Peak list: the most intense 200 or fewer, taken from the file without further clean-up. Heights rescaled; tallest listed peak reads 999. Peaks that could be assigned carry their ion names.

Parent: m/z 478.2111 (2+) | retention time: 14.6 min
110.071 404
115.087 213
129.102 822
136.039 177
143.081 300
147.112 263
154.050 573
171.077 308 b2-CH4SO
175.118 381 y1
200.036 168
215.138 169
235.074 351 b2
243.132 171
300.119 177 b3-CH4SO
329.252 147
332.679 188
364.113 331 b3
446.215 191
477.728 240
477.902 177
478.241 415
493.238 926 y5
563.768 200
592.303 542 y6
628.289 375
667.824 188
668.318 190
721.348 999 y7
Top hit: SM(+15.99)EVGSSSR
ID confidence: secure, 99%
Calculated monoisotopic mass: 954.4077 Da
Explained intensity: 42%
Cleavages seen: 4 of 8
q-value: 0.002
Protein match: Unconventional myosin-VIIb (Myo7b, Q99MZ6)
Residues: 1809-1817
Neutral mass: 954.408 Da

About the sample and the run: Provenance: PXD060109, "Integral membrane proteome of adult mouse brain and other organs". Species: Mus musculus. Sample conditions: genotype: wild type; material: kidney; extract: integral membrane fraction (carbonate-extracted); time: adult. Enzyme: trypsin.